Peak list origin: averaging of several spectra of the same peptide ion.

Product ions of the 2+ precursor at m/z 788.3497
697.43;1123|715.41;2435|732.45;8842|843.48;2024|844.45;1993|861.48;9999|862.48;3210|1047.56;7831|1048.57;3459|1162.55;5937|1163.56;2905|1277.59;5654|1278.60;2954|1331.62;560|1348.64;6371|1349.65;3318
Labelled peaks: y6 (732.45) | y7 (861.48) | y8 (1047.56) | y9 (1162.55) | y10 (1277.59) | y11 (1348.64) | b6 (715.41) | y7-H2O (843.48) | y11-NH3 (1331.62) | b6-H2O (697.43) | y7+i (862.48) | y8+i (1048.57) | y9+i (1163.56) | y10+i (1278.60) | y11+i (1349.65)
Hits:
  LNADDWENDENLK (0.99)
Mods: none | Molecular formula: C66H98N18O27 | Intensity explained: 97% | Bonds covered: 6 of 12 | Stretches of unproven order: L1-N2, N8-K13

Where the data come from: Species: Zea mays. Note that fragmentation was by HCD. MS2 resolution: low (0.5 m/z tolerance).